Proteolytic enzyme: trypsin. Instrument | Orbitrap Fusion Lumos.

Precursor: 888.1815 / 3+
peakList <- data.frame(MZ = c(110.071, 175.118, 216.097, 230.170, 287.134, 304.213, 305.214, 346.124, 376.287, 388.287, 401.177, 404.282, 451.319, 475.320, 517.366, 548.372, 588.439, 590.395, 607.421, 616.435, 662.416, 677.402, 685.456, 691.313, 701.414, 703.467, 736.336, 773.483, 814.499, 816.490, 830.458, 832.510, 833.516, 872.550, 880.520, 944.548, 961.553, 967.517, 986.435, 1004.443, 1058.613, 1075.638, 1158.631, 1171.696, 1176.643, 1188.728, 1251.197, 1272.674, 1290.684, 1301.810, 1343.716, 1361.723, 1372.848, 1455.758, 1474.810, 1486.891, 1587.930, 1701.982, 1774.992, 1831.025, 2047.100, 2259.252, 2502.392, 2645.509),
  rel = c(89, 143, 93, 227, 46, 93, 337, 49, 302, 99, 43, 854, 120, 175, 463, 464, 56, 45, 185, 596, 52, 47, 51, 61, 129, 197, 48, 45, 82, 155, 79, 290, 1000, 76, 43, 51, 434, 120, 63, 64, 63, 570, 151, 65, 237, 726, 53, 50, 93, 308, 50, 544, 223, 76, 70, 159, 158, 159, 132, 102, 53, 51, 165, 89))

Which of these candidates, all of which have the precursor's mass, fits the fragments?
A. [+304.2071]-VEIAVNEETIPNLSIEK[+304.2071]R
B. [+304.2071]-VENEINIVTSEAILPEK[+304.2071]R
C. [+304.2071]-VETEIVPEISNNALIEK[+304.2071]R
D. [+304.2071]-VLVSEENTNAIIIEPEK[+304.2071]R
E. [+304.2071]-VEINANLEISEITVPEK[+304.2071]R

The peptide is [+304.2071]-VLVSEENTNAIIIEPEK[+304.2071]R (D). The b and y ion matches total 5 for A, 6 for B, 5 for C, 24 for D and 7 for E.

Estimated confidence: 99%
Peaks accounted for: y1 = 175.118; int NT = 216.097; int TNA = 287.134; y2++ = 304.213; intact tag = 305.214; int SEE = 346.124; a1 = 376.287; int NTNA = 401.177; b1 = 404.282; b2 = 517.366; a3 = 588.439; y2-NH3 = 590.395; y2 = 607.421; b3 = 616.435; b4-H2O = 685.456; b4 = 703.467; b5-H2O = 814.499; y4-NH3 = 816.490; b5 = 832.510; y4 = 833.516; y5-H2O = 944.548; b6 = 961.553; y6-NH3 = 1058.613; y6 = 1075.638; b8-H2O = 1158.631; y7-NH3 = 1171.696; b8 = 1176.643; y7 = 1188.728; b9-H2O = 1272.674; b9 = 1290.684; y8 = 1301.810; b10-H2O = 1343.716; b10 = 1361.723; y9 = 1372.848; b11 = 1474.810; y10 = 1486.891; y11 = 1587.930; y12 = 1701.982; y13 = 1831.025; y15 = 2047.100; y17 = 2259.252